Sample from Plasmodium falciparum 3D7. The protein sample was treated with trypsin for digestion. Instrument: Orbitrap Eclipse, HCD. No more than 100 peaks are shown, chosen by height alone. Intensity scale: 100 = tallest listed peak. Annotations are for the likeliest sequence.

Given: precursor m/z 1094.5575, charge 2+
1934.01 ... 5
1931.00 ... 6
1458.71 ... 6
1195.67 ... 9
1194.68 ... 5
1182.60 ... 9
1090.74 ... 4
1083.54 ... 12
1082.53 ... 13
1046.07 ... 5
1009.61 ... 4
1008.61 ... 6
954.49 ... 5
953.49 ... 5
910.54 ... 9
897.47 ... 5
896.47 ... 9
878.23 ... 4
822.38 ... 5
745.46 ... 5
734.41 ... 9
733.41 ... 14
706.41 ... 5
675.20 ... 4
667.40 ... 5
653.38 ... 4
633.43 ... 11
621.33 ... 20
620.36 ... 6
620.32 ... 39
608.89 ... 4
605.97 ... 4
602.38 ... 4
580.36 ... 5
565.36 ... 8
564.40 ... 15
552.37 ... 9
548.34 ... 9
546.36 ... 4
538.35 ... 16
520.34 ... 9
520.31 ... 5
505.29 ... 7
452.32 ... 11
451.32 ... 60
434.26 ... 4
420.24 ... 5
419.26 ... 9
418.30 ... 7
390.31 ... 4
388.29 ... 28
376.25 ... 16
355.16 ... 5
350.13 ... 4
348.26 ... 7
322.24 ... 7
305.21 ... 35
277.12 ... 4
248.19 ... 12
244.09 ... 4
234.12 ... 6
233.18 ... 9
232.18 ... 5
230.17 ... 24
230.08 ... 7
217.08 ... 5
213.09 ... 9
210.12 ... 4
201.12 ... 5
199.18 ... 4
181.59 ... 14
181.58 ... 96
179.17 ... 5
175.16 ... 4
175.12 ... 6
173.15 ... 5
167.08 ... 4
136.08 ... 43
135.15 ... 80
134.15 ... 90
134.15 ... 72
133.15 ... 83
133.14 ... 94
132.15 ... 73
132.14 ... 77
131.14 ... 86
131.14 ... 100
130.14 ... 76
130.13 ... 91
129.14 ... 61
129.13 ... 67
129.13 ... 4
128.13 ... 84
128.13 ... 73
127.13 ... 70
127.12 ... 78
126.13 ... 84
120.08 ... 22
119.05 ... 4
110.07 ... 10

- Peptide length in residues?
  Residue count: 13.

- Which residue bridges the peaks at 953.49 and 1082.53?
  They sit 129.04 apart, and that matches glutamate (E) (residue mass 129.04).

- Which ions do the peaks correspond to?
  451.32 y1 +K[TMTpro], 376.25 b1 +[TMTpro]-A, 505.29 b2 +E, 620.32 b3 +D, 733.41 b4 +I, 896.47 b5 +Y, 953.49 b6 +G, 1082.53 b7 +E, 520.34 y2-H3PO4, 633.43 y3-H3PO4, 1008.61 y6-H3PO4, 1194.68 y8-H3PO4, 348.26 a1, 350.13 internal YGE, 120.08 F immonium, 136.08 Y immonium, 305.21 tag ion, 126.13 reporter, 127.12 reporter, 127.13 reporter, 128.13 reporter, 128.13 reporter, 129.13 reporter, 129.13 reporter, 129.14 reporter, 130.13 reporter, 130.14 reporter, 131.14 reporter, 131.14 reporter, 132.14 reporter, 132.15 reporter, 133.14 reporter, 133.15 reporter, 134.15 reporter, 134.15 reporter, 135.15 reporter, 452.32 y1 isotope, 621.33 b3 isotope, 734.41 b4 isotope, 897.47 b5 isotope, 954.49 b6 isotope, 1009.61 y6-H3PO4 isotope, 1083.54 b7 isotope

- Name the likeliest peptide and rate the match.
  [TMTpro]-AEDIYGEVFEIS[Phospho]K[TMTpro] (0.98)

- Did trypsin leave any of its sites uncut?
  Count: 0.

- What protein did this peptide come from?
  Phosducin-like protein 1, putative (PF3D7_0516400, Q8I3U4), residues 89 to 101.

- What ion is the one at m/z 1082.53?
  The peak at m/z 1082.53 is b7: the first 7 residues (AEDIYGE), charge 1+.